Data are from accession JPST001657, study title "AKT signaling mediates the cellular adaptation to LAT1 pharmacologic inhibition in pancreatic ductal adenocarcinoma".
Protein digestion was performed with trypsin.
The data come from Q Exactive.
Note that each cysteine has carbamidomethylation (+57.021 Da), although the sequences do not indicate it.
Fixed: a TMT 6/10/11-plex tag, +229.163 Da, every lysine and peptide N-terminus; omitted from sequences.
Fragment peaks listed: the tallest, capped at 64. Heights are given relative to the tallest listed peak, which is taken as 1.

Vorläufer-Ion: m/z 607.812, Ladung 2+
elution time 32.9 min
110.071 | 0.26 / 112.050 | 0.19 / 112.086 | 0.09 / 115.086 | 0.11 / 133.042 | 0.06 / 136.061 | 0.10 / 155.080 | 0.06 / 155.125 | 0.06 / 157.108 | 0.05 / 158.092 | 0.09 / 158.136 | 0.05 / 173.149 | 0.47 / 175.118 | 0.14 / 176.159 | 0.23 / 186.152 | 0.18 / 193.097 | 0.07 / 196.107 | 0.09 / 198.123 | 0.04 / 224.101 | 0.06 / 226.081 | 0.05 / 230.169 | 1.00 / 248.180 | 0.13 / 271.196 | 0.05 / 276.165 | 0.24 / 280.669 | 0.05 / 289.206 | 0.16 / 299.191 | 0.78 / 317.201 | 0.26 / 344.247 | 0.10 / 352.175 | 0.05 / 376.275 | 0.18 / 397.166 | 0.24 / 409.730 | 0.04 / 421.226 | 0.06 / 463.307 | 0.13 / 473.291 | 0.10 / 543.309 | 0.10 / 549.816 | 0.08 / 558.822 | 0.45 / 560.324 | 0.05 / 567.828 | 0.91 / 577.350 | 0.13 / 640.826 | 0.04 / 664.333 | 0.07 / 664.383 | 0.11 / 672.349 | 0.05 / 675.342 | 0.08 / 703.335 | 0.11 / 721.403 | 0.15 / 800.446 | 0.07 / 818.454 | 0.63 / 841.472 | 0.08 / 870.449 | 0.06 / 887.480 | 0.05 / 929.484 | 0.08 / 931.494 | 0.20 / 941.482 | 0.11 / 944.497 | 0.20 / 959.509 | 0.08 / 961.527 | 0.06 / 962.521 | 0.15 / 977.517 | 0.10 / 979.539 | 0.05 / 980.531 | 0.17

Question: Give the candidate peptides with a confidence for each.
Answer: S[Phospho]PGSNSK
Confidence: 99%

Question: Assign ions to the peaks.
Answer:
| m/z | ion |
|---|---|
| 230.169 | cleaved tag |
| 376.275 | y1 |
| 397.166 | b1 |
| 409.730 | y6++ |
| 463.307 | y2 |
| 558.822 | p-H3PO4++ |
| 560.324 | y3-NH3 |
| 577.350 | y3 |
| 664.383 | y4 |
| 721.403 | y5 |
| 800.446 | y6-H2O |
| 818.454 | y6 |

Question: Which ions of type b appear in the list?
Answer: b1.

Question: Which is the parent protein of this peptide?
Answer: General transcription factor II-I (GTF2I, P78347), residues 674 to 680.

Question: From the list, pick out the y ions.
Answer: y1, y2, y3, y4, y5 and y6.

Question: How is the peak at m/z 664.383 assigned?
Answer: Ion y4 is the peak at m/z 664.383: the last 4 residues (SNSK), charge 1+.